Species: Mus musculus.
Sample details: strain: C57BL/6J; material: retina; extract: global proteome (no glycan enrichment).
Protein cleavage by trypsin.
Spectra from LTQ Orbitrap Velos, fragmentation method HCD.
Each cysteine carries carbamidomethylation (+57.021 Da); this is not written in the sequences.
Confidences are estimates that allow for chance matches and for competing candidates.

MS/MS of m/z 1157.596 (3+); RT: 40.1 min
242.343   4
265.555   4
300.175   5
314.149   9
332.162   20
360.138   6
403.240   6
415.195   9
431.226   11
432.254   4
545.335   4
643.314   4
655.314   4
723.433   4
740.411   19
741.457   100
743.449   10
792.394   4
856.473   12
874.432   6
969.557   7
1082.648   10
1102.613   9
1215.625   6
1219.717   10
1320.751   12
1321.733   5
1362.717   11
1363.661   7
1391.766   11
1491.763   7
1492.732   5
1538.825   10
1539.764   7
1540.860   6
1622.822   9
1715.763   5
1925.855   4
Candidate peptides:
* TEEPSFVLLDTDASGEQLFATHLLDPVLGSLR 90%
Calculated monoisotopic mass: 3469.7617 Da; Share of listed intensity explained: 47%; Backbone bonds with an ion: 9 of 31; Precursor neutral mass: 3469.766 Da; Order not fixed by the main ion series: T1-E3, P4-A20, P26-V27, G29-R32
Ion assignments:
242.343   4 [?]
265.555   4 [?]
300.175   5 [?]
314.149   9 [?]
332.162   20 [?]
360.138   6 [b3+]
403.240   6 [?]
415.195   9 [?]
431.226   11 [internal-PSFV]
432.254   4 [y4+]
545.335   4 [y5+]
643.314   4 [?]
655.314   4 [?]
723.433   4 [?]
740.411   19 [?]
741.457   100 [y7+]
743.449   10 [?]
792.394   4 [?]
856.473   12 [y8+]
874.432   6 [?]
969.557   7 [y9+]
1082.648   10 [y10+]
1102.613   9 [?]
1215.625   6 [?]
1219.717   10 [y11+]
1320.751   12 [y12+]
1321.733   5 [?]
1362.717   11 [?]
1363.661   7 [?]
1391.766   11 [?]
1491.763   7 [?]
1492.732   5 [?]
1538.825   10 [?]
1539.764   7 [b29-H2O++]
1540.860   6 [?]
1622.822   9 [?]
1715.763   5 [?]
1925.855   4 [?]